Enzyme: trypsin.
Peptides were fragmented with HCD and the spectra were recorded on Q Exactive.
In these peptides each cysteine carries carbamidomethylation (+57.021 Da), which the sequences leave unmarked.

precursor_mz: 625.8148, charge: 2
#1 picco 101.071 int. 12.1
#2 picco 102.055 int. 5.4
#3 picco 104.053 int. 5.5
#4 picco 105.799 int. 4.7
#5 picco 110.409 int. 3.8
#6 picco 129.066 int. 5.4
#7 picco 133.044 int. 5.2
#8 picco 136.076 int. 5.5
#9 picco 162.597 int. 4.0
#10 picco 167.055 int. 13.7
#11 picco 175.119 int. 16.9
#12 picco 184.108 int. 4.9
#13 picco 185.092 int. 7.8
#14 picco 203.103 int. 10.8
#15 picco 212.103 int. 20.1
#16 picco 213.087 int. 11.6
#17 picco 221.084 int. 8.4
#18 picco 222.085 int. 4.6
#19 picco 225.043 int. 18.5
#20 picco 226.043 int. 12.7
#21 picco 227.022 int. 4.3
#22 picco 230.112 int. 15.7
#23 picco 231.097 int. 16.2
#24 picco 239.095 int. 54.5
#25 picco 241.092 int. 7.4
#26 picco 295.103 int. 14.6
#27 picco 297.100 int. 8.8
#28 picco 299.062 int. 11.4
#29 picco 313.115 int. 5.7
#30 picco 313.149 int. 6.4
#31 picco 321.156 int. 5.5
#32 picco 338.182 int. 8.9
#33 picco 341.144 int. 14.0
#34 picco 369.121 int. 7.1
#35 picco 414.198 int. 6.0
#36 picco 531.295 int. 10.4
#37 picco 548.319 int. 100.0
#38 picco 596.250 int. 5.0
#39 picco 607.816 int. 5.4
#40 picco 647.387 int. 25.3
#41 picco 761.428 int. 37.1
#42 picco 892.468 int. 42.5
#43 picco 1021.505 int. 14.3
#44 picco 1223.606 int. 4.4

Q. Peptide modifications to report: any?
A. No modification to report.

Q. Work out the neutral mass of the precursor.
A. From (m/z − 1.00728) × 2 we get 1249.615 Da.

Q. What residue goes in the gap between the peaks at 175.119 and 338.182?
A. The distance between the peaks is 163.063, which fits the residue mass of tyrosine (Y), 163.063.

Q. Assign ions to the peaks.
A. 175.119 [y1 +R]; 338.182 [y2 +Y]; 548.319 [y4 +PI]; 647.387 [y5 +V]; 761.428 [y6 +N]; 892.468 [y7 +M]; 1021.505 [y8 +E]; 129.066 [b2 +GA]; 230.112 [b3 +T]; 321.156 [y2-NH3]; 531.295 [y4-NH3]; 212.103 [b3-H2O]; 341.144 [b4-H2O]; 101.071 [a2]; 203.103 [internal-TE-CO]; 213.087 [internal-TE-H2O]; 231.097 [internal-TE]; 102.055 [immonium E]; 104.053 [immonium M]; 136.076 [immonium Y]

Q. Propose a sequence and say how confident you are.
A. GATEMNVPIYR [0.99]

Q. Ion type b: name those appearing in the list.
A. b2 and b3.

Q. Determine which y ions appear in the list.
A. y1, y2, y4, y5, y6, y7 and y8.